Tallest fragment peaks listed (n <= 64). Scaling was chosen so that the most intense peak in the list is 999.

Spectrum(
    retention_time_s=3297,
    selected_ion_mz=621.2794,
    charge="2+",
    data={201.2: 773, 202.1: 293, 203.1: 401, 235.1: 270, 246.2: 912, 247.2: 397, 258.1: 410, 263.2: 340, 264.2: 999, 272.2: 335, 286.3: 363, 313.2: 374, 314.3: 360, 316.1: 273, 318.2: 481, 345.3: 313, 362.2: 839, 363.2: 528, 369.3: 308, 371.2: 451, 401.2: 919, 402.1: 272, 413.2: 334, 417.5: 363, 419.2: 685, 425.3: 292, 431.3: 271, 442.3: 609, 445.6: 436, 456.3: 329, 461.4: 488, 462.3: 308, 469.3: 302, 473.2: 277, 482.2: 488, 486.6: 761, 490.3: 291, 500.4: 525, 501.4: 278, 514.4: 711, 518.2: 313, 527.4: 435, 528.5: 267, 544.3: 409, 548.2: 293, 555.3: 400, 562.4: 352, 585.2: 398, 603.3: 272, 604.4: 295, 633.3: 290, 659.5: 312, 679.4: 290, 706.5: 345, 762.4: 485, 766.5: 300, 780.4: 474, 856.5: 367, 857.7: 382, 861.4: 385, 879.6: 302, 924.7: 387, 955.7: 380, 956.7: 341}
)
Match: SDDTVDFVVTGS - confident
Intensity explained: 20%
Cleavages seen: 7 of 11
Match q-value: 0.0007
Observed mass: 1240.544 Da
Cleavage: one end was not made by the enzyme
Identified fragments: 264.2 = y3, 462.3 = y5, 203.1 = b2, 318.2 = b3, 419.2 = b4, 518.2 = b5, 633.3 = b6, 780.4 = b7, 401.2 = b4-H2O, 490.3 = a5, 402.1 = b4-H2O M+1

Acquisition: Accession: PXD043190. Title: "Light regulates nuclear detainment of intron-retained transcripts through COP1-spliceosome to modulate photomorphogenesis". Sample species: Arabidopsis thaliana. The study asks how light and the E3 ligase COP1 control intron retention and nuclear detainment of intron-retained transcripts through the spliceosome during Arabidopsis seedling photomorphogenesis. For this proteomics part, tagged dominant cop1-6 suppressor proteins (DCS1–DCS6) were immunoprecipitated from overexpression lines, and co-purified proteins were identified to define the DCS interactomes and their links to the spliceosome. The proteins were cleaved with trypsin. The spectra come from Orbitrap Fusion, and fragmentation was by HCD. The fragment scans are low resolution (about ±0.5 m/z).